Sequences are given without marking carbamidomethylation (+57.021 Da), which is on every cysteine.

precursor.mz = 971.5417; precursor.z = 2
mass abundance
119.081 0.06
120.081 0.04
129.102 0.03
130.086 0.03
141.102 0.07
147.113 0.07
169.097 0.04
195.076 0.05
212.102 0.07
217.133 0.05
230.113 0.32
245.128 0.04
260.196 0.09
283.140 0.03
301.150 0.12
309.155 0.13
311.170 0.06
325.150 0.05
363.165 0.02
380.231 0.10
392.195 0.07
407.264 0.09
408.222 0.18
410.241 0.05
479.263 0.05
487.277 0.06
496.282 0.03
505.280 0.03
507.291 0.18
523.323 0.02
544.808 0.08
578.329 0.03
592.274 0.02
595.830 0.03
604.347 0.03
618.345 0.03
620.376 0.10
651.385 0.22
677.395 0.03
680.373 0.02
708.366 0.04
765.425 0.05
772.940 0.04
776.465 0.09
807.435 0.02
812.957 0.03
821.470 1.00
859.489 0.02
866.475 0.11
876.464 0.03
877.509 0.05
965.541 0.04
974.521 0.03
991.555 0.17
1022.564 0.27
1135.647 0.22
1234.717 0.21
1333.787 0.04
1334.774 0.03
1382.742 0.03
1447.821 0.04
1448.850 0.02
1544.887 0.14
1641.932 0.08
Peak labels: 120.081 imm F | 129.102 y1-H2O | 130.086 y1-NH3 | 141.102 internal AP-CO | 147.113 y1 | 169.097 internal AP | 212.102 b2-H2O | 217.133 internal PF-CO | 230.113 b2 | 245.128 internal PF | 260.196 y2 | 283.140 b3-H2O | 301.150 b3 | 309.155 internal PPN | 311.170 internal PNV | 392.195 internal PFF | 407.264 y3 | 408.222 internal PPNV | 410.241 internal PNVV | 505.280 internal PFFI | 507.291 internal PPNVV | 523.323 internal PNVVL | 592.274 b6-NH3 | 620.376 internal PPNVVL | 651.385 y5 | 680.373 a7 | 708.366 b7 | 765.425 y6 | 772.940 y14 2+ | 807.435 b8 | 812.957 y15-NH3 2+ | 821.470 y15 2+ | 866.475 y7 | 965.541 y8 | 1022.564 y9 | 1135.647 y10 | 1234.717 y11 | 1333.787 y12 | 1447.821 y13 | 1544.887 y14 | 1641.932 y15
Assignment: TQAPPNVVLGVTNPFFIK [secure]
Chemical formula: C92H144N22O24
Calculated monoisotopic mass: 1941.0724 Da
Share of listed intensity explained: 80%
Measured neutral mass: 1941.069 Da
Order taken from the database: T1-Q2, P14-F15

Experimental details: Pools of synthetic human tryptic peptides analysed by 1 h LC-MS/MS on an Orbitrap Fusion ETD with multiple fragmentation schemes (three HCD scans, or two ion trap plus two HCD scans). Conditions of this sample: run type: standard. Precursor fragmentation: HCD. Sample: chemically synthesised peptides.